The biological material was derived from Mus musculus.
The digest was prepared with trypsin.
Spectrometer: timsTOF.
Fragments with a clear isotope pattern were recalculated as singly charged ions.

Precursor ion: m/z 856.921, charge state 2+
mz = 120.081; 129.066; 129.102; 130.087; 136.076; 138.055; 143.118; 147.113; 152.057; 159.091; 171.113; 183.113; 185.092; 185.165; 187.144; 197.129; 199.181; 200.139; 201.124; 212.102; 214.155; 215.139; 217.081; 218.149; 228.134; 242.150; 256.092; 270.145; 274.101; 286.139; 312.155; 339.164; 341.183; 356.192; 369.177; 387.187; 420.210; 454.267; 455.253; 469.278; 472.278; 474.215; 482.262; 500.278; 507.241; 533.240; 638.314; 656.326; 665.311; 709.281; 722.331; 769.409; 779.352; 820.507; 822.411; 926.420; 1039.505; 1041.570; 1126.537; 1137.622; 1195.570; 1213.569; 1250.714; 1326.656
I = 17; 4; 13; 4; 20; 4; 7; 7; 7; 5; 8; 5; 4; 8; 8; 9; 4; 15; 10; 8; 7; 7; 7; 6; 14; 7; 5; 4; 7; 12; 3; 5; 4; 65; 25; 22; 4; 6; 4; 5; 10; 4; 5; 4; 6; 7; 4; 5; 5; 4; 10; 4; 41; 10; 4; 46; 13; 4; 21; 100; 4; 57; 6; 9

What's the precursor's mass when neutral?
The m/z less the proton mass (1.00728), all multiplied by 2, is 1711.827 Da.

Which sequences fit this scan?
LGN[+0.9840]TISSLFGGGTSSDAK (confidence 0.99)

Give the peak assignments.
147.11 y1+, 218.15 y2+, 420.21 y4+, 507.24 y5+, 665.31 y7+, 722.33 y8+, 779.35 y9+, 926.42 y10+, 1039.51 y11+, 1126.54 y12+, 1213.57 y13+, 1326.66 y14+, 171.11 b2+, 286.14 b3+, 387.19 b4+, 129.10 y1-H2O+, 130.09 y1-NH3+, 200.14 y2-H2O+, 201.12 y2-NH3+, 369.18 b4-H2O+, 482.26 b5-H2O+, 656.33 b7-H2O+, 769.41 b8-H2O+, 143.12 a2+, 187.14 internal TI-CO, 197.13 internal TI-H2O, 215.14 internal TI, 217.08 internal N[+0.9840]T, 256.09 internal GN[+0.9840]T-H2O, 274.10 internal GN[+0.9840]T, 120.08 imm(F)